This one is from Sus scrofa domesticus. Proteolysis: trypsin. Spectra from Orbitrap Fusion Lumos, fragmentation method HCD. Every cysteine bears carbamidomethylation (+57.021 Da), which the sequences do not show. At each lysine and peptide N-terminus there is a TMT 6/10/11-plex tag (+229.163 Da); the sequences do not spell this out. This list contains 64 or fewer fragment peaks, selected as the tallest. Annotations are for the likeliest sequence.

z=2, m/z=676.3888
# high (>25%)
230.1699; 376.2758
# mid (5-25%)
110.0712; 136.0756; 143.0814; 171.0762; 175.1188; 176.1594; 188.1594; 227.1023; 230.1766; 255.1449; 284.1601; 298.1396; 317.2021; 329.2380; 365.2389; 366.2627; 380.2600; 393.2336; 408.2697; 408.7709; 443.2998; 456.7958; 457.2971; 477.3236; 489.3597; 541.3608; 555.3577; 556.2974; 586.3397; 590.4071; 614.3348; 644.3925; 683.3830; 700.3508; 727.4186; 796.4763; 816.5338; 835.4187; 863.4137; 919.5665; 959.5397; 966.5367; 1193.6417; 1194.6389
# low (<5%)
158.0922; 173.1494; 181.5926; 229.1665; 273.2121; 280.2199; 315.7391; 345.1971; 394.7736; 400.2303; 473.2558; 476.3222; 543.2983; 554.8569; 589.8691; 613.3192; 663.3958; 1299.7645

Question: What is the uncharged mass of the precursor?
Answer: (m/z − 1.00728) × 2 = 1350.763 Da.

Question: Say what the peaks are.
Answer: y1 at 376.2758, y2 at 489.3597, y5 at 796.4763, y6 at 959.5397, b1 at 393.2336, b2 at 556.2974, b3 at 613.3192, b4 at 700.3508, b5 at 863.4137, a1 at 365.2389, a5 at 835.4187, immonium Y at 136.0756, intact tag at 230.1699

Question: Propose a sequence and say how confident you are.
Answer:
* YYGSYLK, probability 0.99

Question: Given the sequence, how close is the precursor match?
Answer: The calculated value is m/z 676.3867, and the resulting error is +3.0 ppm.

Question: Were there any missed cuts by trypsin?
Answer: There are none.